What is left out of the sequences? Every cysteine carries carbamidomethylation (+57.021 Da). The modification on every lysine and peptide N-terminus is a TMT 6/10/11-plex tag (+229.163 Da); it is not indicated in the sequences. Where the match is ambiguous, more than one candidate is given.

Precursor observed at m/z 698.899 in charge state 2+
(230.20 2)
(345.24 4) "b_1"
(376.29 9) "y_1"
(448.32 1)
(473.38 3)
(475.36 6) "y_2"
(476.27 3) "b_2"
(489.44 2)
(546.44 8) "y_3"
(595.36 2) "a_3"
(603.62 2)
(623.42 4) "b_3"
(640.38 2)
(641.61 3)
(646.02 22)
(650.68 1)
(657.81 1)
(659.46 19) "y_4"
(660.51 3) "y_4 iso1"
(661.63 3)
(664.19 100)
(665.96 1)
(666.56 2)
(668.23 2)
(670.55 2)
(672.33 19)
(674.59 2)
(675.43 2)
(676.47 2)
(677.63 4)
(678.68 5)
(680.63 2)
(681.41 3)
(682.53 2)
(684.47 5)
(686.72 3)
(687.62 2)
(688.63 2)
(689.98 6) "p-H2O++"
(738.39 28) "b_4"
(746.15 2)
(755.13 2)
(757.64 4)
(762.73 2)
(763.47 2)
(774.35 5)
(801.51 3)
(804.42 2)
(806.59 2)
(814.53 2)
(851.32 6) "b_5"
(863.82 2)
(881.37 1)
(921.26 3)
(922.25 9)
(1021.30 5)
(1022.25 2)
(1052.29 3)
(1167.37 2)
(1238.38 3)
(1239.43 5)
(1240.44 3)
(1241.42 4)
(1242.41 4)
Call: DMFDIAVK
Confidence: high, 99%
Formula: C58[13C]8H107N11[15N]2O17S
Calculated mass: 1395.7838 Da
Share of listed intensity explained: 27%
Cleavages seen: 7 of 7
Protein: Tetratricopeptide repeat protein 13 (TTC13, Q8NBP0)
Residues: 564-571
Taxon: Homo sapiens
Measured neutral mass: 1395.783 Da
Order taken from the database: none

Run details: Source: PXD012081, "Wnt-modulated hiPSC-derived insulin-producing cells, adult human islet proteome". Material from Homo sapiens was analysed. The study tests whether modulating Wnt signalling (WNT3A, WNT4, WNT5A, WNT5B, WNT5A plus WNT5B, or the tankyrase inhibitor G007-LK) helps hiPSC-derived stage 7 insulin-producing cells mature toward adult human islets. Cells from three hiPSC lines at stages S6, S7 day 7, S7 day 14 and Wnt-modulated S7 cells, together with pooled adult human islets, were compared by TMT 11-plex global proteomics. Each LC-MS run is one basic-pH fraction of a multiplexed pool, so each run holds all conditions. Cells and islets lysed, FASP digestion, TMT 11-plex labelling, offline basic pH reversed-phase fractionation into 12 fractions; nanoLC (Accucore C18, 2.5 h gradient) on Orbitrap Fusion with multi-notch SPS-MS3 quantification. Recorded for this sample: run type: fraction series; material: hiPSC-derived pancreatic endocrine cells and adult pancreatic islets (mixed in TMT pool); extract: basic pH reversed-phase peptide fraction. Digestion: trypsin. These are CID spectra acquired on Orbitrap Fusion. Fragment m/z values are accurate only to about 0.5.